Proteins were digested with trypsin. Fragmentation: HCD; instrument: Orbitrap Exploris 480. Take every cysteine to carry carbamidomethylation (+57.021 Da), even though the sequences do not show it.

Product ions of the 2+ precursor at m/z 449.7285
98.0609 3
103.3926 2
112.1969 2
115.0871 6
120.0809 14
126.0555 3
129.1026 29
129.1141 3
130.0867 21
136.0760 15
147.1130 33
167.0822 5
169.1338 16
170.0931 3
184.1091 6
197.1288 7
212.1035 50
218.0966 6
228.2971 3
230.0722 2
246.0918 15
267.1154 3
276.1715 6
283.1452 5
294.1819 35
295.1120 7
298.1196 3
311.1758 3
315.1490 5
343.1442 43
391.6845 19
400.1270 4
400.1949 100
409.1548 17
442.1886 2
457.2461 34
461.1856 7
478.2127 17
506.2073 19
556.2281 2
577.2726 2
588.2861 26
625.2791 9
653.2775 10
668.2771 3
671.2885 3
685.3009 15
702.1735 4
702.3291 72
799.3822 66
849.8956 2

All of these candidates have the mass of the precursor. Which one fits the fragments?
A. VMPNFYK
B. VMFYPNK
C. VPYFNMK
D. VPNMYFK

Answer: D
Matches among the b and y ions: 4 for A, 3 for B, 5 for C and 9 for D.

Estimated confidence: 99%
Peak labels:
y6++	400.1949
y5	702.3291
y6	799.3822
int. PN	212.1035
int. PNM	343.1442
y2	294.1819
y3	457.2461
y1	147.1130
y1-H2O	129.1026
y4	588.2861
y1-NH3	130.0867
y6-NH3++	391.6845
int. PNMY	506.2073
int. NMY	409.1548
a2	169.1338
y5-NH3	685.3009
Y immonium	136.0760
int. NM	246.0918
F immonium	120.0809
int. PNMYF	653.2775
int. MY	295.1120
b2	197.1288
y2-H2O	276.1715
int. PN-CO	184.1091
int. NM-CO	218.0966
int. MY-CO	267.1154
b3	311.1758